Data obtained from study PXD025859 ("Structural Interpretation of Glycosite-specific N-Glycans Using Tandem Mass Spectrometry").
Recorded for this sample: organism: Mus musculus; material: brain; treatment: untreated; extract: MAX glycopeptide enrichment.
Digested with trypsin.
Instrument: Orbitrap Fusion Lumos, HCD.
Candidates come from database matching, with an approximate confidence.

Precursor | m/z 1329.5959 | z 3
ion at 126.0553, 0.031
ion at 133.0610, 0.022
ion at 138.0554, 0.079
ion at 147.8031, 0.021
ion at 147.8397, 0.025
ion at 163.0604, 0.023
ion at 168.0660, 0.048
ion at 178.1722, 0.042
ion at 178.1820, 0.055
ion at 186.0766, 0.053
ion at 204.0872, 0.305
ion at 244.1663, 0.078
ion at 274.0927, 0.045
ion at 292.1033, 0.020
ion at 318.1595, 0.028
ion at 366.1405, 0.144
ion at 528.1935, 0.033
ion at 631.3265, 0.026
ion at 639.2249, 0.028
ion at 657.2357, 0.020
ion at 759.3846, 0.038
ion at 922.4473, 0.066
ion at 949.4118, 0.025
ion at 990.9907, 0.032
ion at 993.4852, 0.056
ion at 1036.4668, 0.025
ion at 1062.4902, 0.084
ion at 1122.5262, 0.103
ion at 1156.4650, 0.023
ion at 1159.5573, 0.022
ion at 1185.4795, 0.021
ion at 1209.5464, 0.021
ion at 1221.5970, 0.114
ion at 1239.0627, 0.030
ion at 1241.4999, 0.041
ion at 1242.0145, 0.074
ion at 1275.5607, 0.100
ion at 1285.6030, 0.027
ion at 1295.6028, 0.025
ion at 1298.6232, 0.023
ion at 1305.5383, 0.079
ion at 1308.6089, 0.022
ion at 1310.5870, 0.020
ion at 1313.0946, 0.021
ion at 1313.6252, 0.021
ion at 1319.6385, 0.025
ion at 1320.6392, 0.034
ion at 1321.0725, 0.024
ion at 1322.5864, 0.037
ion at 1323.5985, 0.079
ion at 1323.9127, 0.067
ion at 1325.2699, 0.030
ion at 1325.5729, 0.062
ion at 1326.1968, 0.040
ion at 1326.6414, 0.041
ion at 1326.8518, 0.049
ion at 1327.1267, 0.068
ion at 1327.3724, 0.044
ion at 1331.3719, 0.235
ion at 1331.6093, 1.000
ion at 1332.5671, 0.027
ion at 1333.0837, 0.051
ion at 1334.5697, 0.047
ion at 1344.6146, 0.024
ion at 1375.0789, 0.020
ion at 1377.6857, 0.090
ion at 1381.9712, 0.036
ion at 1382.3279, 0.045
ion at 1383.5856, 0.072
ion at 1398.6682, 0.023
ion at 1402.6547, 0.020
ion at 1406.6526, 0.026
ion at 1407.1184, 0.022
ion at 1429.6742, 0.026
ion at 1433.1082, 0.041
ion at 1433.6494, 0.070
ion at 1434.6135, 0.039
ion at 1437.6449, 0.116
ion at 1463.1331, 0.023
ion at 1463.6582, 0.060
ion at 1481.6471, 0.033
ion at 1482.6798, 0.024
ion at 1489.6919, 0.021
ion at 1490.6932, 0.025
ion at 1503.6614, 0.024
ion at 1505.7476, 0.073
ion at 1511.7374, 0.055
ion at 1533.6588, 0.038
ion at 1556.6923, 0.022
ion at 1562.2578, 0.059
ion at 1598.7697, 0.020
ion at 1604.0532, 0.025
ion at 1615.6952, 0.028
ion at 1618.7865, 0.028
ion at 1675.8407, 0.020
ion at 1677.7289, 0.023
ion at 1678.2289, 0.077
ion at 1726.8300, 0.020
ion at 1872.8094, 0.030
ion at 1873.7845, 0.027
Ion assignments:
244.17 → y2
631.33 → y5
759.38 → y6
922.45 → y7
949.41 → b8
993.49 → y8
1062.49 → b9
1122.53 → y9
1156.47 → b19++
1221.60 → y10
1241.50 → b21++
1275.56 → y22++
1295.60 → a11
1305.54 → b22++
1323.60 → b11
1323.91 → p-NH3+++
1332.57 → y23++
1375.08 → b24-NH3++
1377.69 → y12
1383.59 → b24++
1433.11 → b25++
1437.64 → b12
1463.13 → y25++
1505.75 → y13
1675.84 → y15
1677.73 → y29-NH3++
1678.23 → y29-NH3++ M+1
Best candidate: YEVSHDFAINFNPEDDEC[+57.0215]EGIQGVVEAYQNC[+57.0215]LPK (strong, 90%)
Modified residues: carbamidomethylation on C18 and carbamidomethylation on C31
Calculated monoisotopic mass: 3985.7411 Da
Mass error: +6.2 ppm
Explained intensity: 28%
Bond coverage: 14 of 33
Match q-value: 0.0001
Protein match: Copine-7 (Cpne7, Q0VE82)
Organism: Mus musculus
Observed mass: 3985.766 Da
Order not shown by the fragments: Y1-A8, N10-F11, P13-E19, G20-I21, G23-V24, N30-L32, P33-K34